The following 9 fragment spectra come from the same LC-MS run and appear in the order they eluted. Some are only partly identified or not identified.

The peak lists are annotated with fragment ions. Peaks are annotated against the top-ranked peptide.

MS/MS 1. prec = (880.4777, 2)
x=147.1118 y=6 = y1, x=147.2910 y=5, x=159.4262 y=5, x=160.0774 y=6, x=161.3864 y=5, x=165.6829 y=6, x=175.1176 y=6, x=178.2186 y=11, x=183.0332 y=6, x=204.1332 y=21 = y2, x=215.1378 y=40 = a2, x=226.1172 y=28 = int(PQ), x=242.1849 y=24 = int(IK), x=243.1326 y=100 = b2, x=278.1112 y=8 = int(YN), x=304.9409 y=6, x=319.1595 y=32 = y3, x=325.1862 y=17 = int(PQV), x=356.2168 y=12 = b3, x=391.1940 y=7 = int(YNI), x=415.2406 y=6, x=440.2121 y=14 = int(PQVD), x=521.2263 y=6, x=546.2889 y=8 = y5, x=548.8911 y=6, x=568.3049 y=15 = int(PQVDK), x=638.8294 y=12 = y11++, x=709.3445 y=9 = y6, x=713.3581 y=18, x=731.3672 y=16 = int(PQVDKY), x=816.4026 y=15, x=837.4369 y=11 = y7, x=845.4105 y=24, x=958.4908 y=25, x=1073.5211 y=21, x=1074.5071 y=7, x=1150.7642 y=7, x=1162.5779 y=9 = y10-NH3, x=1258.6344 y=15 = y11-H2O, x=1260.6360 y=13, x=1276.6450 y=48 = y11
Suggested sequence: IEIKPQVDKYNIN[Deamidated]GK - very strong, 98%
PTMs: deamidation on N13; Molecular formula: C79H130N20O25; Calculated mass: 1758.9516 Da; Mass error: -6.1 ppm; Bond coverage: 9 of 14; Source protein: Adenosylhomocysteinase (ahcY, A5FJK3)

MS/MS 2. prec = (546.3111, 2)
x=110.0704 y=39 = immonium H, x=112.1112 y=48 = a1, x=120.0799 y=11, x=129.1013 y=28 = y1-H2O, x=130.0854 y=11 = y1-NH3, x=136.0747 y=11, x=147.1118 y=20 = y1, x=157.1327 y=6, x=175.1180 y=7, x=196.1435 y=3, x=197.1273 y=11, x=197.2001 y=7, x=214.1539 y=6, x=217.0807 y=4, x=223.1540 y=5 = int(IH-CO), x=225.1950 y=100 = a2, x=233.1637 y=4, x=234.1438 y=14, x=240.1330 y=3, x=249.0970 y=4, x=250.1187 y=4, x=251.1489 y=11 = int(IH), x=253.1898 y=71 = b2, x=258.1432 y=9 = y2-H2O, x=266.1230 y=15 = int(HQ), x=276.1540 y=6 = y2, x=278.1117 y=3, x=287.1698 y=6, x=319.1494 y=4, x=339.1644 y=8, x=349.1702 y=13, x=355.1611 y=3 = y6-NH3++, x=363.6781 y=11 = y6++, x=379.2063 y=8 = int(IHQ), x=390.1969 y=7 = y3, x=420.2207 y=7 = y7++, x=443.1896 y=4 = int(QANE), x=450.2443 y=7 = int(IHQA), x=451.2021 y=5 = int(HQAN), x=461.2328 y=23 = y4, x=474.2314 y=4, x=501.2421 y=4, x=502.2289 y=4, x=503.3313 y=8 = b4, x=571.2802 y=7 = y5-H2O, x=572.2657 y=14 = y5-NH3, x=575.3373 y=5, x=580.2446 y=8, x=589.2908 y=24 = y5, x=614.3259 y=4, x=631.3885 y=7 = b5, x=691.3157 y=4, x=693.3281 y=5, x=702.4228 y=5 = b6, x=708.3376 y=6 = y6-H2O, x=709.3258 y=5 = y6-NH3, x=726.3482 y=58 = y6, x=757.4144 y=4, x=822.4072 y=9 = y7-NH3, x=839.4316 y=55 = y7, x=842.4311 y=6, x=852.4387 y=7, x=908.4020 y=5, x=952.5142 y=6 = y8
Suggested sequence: [Delta:H(2)C(2)]-ILIHQANEK - strong, 90%
PTMs: an acetaldehyde adduct on the N-terminus; Calculated mass: 1090.6135 Da; Mass error: -5.4 ppm; Bond coverage: 8 of 8; Source protein: Beta-ketoacyl-acyl-carrier-protein synthase I (Fjoh_0446, A5FMT1)

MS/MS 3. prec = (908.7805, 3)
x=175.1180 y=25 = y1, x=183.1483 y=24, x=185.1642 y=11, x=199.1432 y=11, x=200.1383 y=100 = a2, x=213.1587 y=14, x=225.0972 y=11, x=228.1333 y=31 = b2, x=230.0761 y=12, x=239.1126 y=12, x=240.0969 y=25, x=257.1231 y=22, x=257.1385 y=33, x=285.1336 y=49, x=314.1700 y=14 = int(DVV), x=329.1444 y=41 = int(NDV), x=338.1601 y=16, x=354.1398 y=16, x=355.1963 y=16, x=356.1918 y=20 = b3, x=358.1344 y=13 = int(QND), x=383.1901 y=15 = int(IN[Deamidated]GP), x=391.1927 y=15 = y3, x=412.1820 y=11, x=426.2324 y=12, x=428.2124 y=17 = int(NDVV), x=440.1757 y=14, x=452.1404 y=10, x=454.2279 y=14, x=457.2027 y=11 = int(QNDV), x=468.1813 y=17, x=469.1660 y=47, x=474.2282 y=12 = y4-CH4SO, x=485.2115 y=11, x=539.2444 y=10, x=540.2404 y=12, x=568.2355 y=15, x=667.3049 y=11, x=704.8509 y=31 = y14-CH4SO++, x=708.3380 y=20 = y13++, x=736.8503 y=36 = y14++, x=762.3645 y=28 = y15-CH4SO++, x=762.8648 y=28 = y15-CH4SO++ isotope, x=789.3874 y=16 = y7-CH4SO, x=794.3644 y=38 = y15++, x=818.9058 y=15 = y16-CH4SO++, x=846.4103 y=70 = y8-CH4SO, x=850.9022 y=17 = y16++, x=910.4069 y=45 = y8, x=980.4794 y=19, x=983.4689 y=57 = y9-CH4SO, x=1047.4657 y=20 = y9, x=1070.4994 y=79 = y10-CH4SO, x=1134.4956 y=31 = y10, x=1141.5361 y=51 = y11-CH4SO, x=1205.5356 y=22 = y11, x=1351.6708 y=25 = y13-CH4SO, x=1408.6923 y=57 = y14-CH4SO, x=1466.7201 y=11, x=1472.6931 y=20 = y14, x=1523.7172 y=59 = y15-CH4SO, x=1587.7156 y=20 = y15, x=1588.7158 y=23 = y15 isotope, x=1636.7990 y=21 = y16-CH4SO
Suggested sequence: NIQQNDVVIIN[Deamidated]GPIASHGMAIM[Oxidation]SER - weak, 55%; else NIQQNDVVIIN[Deamidated]GPIASHGM[Oxidation]AIMSER - weak, 45%
These differ only in where the modification sits.
Source protein: Hydrogenase expression/formation protein HypE (Fjoh_3902, A5FD00)

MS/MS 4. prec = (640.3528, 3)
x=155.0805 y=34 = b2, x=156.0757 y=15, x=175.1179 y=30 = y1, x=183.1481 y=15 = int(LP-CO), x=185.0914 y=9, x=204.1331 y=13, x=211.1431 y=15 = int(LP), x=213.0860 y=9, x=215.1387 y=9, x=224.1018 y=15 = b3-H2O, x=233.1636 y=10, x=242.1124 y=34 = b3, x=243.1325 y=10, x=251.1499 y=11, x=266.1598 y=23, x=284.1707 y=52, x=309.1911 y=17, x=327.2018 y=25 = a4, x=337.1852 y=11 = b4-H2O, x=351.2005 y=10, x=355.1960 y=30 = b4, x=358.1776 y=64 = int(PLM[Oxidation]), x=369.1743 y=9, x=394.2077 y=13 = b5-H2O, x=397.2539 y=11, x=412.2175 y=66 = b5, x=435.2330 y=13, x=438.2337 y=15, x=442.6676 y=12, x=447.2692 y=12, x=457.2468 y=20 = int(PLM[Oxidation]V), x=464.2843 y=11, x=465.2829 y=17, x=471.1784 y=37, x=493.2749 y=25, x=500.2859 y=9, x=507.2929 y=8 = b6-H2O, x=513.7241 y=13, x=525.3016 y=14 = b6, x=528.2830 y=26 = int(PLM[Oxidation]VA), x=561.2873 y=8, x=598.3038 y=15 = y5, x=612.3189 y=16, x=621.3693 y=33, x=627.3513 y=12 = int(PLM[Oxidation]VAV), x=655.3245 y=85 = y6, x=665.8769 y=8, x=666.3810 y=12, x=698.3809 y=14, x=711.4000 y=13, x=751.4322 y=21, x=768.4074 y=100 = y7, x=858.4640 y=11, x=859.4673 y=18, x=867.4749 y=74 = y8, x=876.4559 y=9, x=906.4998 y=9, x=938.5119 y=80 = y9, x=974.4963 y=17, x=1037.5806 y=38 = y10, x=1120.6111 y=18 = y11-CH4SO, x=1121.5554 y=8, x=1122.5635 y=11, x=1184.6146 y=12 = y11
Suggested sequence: [Delta:H(2)C(2)]-AGSLGLPLM[Oxidation]VAVIGGQTHR - strong, 85%
PTMs: an acetaldehyde adduct on the N-terminus and oxidation on M9; Calculated mass: 1918.0459 Da; Mass error: -4.8 ppm; Bond coverage: 13 of 18; Source protein: Luciferase family protein (Fjoh_3319, A5FEN1)

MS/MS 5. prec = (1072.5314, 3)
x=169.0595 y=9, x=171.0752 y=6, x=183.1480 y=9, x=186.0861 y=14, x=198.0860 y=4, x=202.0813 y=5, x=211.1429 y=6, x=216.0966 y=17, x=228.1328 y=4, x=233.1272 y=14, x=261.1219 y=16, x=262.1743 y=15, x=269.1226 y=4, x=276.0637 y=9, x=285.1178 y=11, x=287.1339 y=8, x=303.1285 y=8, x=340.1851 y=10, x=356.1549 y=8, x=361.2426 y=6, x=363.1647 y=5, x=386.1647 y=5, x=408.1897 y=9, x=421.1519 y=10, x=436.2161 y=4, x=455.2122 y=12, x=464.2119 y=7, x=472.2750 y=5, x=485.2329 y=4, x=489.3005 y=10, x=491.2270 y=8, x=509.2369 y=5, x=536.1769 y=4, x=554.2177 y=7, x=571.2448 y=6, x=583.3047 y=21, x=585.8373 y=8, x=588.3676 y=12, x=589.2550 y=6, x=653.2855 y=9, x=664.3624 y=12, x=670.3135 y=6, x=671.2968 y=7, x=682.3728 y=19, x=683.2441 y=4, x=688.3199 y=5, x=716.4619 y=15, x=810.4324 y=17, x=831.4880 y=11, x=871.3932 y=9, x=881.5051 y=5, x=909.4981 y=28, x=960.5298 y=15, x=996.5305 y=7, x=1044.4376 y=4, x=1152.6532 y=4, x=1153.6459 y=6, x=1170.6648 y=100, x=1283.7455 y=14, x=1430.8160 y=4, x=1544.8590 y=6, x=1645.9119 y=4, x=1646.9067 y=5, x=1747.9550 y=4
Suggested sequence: no reliable match

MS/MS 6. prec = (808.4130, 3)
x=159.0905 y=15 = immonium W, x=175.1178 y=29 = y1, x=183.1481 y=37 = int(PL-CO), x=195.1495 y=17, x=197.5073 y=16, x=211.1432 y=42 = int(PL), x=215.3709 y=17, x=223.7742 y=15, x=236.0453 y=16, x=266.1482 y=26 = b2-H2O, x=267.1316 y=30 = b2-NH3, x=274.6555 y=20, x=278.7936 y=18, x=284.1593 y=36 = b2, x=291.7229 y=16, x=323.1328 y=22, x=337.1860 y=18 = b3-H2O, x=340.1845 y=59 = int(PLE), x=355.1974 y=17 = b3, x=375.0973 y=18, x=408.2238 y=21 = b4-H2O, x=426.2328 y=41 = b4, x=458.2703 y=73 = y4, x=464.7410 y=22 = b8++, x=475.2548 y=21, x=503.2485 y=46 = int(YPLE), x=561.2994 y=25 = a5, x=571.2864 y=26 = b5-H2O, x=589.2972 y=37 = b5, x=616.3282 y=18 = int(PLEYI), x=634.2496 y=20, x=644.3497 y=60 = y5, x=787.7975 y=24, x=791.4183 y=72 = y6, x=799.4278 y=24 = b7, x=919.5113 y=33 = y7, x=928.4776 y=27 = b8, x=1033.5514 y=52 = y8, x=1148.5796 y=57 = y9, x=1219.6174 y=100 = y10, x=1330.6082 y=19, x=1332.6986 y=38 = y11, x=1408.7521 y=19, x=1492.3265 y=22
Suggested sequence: [Delta:H(2)C(2)]-EKAAYPLEYIADNKFWPSVR - strong, 90%
PTMs: an acetaldehyde adduct on the N-terminus; Calculated mass: 2422.2321 Da; Mass error: -6.2 ppm; Bond coverage: 15 of 19; Source protein: Glycine dehydrogenase (decarboxylating) (gcvP, A5FMT0)

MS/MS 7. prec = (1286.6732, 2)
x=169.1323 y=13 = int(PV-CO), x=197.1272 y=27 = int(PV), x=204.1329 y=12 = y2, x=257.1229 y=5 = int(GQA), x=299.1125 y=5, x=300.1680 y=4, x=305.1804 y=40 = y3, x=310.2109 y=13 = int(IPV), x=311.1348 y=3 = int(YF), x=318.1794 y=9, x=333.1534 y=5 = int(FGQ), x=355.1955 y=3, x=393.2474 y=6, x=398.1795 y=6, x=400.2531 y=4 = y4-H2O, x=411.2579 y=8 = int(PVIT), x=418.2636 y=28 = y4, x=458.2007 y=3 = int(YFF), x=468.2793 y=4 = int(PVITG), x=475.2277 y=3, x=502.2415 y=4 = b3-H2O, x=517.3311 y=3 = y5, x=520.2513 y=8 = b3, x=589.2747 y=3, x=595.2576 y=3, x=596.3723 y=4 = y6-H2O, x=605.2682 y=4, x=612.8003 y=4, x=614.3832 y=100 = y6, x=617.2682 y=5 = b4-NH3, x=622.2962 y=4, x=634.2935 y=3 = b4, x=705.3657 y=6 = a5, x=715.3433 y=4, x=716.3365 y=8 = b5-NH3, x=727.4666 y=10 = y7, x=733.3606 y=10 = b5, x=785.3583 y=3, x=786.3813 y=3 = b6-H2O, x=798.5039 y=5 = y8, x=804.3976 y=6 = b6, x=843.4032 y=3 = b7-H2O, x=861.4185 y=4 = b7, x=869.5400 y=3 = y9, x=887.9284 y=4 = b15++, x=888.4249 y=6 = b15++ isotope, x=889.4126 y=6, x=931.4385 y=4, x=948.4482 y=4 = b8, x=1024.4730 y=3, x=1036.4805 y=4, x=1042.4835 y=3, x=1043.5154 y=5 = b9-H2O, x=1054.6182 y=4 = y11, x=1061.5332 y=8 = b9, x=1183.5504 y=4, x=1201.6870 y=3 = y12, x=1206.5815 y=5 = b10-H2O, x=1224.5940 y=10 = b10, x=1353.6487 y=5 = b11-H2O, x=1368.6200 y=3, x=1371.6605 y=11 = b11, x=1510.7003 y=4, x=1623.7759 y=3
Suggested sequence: [Acetyl]-KYWNVAGSLYFFGQAAIPVITGK - strong, 85%
PTMs: acetylation on the N-terminus; Molecular formula: C125H182N28O31; Calculated mass: 2571.3526 Da; Mass error: -8.1 ppm; Bond coverage: 18 of 22; Source protein: Uncharacterized protein (Fjoh_3442, A5FEB7)

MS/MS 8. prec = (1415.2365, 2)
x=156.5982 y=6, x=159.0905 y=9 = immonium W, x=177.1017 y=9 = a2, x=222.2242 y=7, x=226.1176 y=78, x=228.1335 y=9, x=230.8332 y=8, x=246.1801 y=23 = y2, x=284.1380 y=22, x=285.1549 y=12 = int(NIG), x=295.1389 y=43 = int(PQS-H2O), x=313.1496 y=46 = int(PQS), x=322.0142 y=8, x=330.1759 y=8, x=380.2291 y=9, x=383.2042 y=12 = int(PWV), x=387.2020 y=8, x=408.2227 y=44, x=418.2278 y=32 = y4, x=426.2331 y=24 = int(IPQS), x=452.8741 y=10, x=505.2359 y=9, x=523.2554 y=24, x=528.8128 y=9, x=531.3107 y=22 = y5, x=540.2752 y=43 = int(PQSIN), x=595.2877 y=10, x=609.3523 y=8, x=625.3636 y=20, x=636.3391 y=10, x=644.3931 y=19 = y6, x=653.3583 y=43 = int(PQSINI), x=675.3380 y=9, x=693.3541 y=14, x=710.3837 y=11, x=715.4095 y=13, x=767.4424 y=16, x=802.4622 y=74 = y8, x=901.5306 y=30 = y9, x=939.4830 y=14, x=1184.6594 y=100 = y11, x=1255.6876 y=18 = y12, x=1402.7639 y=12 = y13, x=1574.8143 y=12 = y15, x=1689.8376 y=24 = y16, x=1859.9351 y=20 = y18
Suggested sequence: GFIPQSINIGIN[Deamidated]GDFAPWVGTLIGDVK - strong, 90%
PTMs: deamidation on N12; Molecular formula: C132H201N31O38; Calculated mass: 2828.4749 Da; Mass error: -5.8 ppm; Bond coverage: 12 of 26; Source protein: Beta-lactamase domain protein (Fjoh_4881, A5FA92)

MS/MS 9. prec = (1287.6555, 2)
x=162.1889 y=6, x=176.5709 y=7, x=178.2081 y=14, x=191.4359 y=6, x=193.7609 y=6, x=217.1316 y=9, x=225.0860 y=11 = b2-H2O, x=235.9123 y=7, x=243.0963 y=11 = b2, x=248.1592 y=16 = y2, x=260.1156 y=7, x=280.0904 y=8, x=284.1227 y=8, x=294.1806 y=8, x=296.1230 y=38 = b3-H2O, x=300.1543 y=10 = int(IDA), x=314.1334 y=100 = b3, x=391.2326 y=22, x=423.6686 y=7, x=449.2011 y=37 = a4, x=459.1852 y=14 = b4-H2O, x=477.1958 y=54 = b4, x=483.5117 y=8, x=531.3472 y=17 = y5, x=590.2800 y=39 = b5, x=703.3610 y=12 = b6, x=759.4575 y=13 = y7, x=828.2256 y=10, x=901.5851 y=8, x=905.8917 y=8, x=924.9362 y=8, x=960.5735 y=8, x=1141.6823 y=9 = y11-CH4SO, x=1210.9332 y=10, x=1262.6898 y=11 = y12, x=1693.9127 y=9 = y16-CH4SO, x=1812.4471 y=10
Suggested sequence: [Delta:H(2)C(2)]-ESAYLLNFGYQGM[Oxidation]VSIIDALVTK - weak, 40%

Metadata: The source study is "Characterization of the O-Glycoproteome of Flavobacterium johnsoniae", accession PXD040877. Species of origin: Flavobacterium johnsoniae UW101. Sample details: strain: UW101; material: soluble fraction; extract: SDS-PAGE gel bands, trypsin digest. The enzyme used for digestion was trypsin. Acquisition instrument: Orbitrap Fusion Lumos.